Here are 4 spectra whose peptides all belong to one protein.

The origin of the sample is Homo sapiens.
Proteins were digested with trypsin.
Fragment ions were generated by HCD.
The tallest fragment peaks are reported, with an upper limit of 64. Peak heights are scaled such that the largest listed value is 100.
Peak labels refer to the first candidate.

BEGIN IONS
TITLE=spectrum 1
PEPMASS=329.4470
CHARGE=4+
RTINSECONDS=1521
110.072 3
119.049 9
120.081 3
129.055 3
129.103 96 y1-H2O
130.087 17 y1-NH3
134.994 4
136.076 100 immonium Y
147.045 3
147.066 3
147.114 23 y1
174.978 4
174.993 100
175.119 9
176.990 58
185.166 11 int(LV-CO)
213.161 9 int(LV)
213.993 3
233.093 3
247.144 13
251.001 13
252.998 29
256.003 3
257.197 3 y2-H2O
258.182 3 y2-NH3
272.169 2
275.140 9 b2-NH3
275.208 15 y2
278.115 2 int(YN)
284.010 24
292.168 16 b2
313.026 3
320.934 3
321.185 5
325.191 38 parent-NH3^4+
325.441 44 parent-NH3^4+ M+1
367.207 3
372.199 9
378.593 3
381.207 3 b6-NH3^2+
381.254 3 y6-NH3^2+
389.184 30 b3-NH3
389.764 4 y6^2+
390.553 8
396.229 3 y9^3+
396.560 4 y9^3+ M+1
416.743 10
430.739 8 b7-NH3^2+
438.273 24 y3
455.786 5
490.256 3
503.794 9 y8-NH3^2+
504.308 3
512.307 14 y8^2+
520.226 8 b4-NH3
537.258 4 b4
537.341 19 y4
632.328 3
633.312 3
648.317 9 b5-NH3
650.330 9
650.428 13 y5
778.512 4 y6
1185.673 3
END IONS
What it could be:
  KYNMKLVYKK: almost certain, 99%

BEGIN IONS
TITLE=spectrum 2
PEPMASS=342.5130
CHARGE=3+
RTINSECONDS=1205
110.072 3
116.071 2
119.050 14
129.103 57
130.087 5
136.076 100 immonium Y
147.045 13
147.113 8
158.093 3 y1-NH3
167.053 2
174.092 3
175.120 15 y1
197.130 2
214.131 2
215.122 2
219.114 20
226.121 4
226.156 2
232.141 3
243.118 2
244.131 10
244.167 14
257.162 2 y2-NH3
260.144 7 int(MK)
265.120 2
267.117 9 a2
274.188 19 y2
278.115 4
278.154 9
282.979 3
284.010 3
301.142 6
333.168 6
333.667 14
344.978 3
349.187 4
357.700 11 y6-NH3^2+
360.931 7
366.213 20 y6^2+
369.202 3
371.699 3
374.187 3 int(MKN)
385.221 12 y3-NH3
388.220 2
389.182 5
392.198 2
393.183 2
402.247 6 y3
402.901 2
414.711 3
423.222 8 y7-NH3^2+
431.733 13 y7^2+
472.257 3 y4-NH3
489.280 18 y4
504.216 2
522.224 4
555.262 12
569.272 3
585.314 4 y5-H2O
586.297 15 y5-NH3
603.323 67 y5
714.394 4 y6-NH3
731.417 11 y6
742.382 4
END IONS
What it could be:
  YMKNSQVR: almost certain, 99%

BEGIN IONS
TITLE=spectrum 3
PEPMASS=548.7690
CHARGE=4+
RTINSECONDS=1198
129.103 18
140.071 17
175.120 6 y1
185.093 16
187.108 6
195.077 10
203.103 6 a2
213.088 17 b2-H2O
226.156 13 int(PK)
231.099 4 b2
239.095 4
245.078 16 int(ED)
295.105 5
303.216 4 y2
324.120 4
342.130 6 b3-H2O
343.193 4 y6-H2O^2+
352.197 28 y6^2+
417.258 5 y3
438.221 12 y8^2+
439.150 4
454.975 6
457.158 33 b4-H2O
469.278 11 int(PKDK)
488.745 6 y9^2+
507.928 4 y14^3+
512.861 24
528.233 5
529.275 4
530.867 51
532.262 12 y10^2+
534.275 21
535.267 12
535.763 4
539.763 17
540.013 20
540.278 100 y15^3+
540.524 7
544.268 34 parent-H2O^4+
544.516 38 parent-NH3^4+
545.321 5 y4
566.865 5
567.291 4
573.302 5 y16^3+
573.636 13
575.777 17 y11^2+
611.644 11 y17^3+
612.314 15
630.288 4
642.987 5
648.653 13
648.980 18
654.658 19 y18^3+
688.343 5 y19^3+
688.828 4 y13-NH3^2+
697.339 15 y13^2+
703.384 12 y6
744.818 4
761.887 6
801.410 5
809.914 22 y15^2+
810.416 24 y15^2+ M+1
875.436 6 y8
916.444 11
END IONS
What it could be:
  ETEDVPKDKSSTGDGTQNKR: almost certain, 99%

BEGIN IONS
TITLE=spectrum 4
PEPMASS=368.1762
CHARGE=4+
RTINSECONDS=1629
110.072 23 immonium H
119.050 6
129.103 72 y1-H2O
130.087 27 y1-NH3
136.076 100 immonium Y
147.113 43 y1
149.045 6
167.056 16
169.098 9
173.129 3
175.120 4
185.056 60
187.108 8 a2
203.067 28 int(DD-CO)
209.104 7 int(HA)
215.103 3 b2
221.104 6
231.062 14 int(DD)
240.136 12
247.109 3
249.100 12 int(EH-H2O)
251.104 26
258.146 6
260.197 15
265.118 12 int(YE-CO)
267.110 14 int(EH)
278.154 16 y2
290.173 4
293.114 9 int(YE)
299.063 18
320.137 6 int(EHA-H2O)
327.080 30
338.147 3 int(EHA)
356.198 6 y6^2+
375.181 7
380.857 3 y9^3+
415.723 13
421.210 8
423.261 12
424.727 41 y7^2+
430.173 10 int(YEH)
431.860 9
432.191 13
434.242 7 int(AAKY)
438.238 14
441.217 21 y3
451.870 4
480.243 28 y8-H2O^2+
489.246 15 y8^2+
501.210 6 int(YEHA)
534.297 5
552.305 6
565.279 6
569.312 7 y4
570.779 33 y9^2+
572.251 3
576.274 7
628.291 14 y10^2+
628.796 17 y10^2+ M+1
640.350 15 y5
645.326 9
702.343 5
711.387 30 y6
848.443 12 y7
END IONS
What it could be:
  VDDYEHAAKYMK: almost certain, 99%

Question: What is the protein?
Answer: mRNA cap guanine-N(7) methyltransferase (RNMT, O43148).

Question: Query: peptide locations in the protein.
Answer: ETEDVPKDKSSTGDGTQNKR (108-127), KYNMKLVYKK (384-393), VDDYEHAAKYMK (434-445), YMKNSQVR (443-450).

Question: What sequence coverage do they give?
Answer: The protein has 476 residues and they cover 47 of them (10%).